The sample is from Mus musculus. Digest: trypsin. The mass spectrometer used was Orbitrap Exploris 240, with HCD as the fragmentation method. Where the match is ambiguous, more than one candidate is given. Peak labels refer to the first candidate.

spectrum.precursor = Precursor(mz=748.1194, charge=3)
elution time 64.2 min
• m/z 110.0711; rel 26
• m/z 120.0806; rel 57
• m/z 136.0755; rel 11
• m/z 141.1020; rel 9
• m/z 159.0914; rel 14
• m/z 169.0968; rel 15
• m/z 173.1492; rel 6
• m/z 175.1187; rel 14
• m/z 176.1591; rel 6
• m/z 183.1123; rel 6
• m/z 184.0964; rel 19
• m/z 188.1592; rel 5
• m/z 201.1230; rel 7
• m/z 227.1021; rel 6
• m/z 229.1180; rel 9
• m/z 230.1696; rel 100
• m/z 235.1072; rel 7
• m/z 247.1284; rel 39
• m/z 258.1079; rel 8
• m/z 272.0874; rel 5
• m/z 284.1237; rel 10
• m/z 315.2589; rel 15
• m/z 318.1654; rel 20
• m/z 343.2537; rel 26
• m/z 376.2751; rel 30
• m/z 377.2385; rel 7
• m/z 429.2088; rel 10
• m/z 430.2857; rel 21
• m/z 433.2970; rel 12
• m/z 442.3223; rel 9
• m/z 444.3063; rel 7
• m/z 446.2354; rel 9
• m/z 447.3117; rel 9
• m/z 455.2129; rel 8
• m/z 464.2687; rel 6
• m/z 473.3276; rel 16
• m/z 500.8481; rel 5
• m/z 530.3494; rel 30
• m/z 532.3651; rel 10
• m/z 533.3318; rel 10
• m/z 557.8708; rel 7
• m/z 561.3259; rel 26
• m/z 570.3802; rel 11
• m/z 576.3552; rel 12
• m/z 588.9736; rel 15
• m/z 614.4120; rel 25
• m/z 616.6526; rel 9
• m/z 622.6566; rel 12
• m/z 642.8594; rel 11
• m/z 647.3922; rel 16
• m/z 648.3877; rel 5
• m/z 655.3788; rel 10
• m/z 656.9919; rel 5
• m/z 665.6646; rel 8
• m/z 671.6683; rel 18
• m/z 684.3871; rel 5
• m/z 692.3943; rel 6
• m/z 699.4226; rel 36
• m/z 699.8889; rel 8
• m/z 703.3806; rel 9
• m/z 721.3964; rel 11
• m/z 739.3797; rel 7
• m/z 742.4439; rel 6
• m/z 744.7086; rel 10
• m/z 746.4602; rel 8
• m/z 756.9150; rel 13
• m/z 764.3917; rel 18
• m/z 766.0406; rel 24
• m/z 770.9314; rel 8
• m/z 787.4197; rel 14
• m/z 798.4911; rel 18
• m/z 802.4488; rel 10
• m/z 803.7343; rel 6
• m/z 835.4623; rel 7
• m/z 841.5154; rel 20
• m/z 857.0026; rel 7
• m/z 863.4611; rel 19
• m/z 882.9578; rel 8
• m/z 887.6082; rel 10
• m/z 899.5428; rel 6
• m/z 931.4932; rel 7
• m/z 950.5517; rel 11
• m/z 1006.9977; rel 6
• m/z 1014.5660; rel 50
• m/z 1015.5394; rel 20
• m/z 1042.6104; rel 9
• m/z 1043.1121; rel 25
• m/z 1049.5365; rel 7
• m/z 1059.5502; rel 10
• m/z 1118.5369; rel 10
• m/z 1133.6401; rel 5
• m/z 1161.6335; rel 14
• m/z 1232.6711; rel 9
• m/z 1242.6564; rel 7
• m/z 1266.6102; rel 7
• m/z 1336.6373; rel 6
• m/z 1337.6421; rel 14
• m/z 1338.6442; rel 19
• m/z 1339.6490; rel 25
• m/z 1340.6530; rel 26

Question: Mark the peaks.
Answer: 230.17 [cleaved tag] | 376.28 [y1] | 530.35 [y3] | 343.25 [b1] | 561.33 [b3] | 614.41 [y7^2] | 430.29 [b2] | 841.52 [y11^2] | 1015.54 [b7] | 473.33 [y2] | 315.26 [a1] | 787.42 [b5] | 950.55 [y13^2] | 533.33 [a3] | 887.61 [y4] | 455.21 [internal PEID] | 444.31 [y4^2] | 857.00 [b11^2] | 557.87 [y6^2] | 1242.66 [b9] | 742.44 [p-NH3^3] | 500.85 [y5^2]

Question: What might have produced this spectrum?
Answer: [+229.1629]-ISMPEIDLNLK[+229.1629]GPK[+229.1629]
Reliability: high, 99%

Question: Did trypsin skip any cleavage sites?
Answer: 1, namely after K11.